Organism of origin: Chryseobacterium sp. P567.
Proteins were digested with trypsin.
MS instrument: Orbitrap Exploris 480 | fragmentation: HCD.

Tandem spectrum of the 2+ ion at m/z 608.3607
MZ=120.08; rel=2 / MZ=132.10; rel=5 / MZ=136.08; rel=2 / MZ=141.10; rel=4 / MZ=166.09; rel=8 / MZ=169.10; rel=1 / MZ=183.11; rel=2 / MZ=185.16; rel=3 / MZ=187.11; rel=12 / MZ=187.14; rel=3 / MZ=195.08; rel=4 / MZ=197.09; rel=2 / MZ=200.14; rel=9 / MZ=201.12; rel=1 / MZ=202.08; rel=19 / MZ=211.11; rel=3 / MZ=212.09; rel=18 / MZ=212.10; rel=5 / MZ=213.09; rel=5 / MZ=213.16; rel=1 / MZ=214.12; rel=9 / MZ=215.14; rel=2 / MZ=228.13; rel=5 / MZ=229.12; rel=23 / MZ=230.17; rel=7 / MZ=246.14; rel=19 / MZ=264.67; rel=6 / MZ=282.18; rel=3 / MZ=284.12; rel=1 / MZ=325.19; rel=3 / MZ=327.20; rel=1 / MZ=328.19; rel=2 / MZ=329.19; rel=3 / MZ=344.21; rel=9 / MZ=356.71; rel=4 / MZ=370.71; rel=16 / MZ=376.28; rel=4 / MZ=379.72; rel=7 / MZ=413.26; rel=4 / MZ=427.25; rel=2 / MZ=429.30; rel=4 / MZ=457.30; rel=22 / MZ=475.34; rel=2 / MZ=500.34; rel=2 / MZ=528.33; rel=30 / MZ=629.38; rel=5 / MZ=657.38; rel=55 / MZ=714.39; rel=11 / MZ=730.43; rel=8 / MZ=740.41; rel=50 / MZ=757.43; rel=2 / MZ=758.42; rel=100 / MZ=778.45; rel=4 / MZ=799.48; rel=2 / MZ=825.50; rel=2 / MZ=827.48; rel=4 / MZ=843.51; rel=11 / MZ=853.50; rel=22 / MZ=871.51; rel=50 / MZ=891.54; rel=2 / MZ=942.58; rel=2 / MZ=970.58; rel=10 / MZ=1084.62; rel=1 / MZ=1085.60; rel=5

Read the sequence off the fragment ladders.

Converting the precursor at m/z 608.3607 (2+) to neutral mass gives 1214.707 Da.

b series, N-terminal residue first, counted from a proton (1.007):
b1 344.21: +343.20 = N with the terminal +229.16
b2 457.30: +113.09 = L/I
b3 528.33: +71.03 = A
b4 657.38: +129.05 = E
b5 758.42: +101.04 = T
b6 871.51: +113.09 = L/I
b7 970.58: +99.07 = V
b8 1084.62: +114.04 = N
Going from the last b ion to the whole peptide (MH+ minus water): 113.08 = L/I

We match the spectrum to [TMT6plex]-NLAETLVNL, calculated mass 1214.707 Da. Note that the steps do not separate L from I.

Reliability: 99%
Peak identities:
- 132.10: y1
- 185.16: int(LV-CO)
- 187.14: int(TL-CO)
- 213.16: int(LV)
- 214.12: int(VN)
- 215.14: int(TL)
- 228.13: y2-H2O
- 229.12: y2-NH3
- 230.17: intact tag
- 246.14: y2
- 327.20: y3-H2O
- 328.19: y3-NH3
- 344.21: b1
- 429.30: a2
- 457.30: b2
- 500.34: a3
- 528.33: b3
- 629.38: a4
- 657.38: b4
- 730.43: a5
- 740.41: b5-H2O
- 758.42: b5
- 843.51: a6
- 853.50: b6-H2O
- 871.51: b6
- 942.58: a7
- 970.58: b7
- 1084.62: b8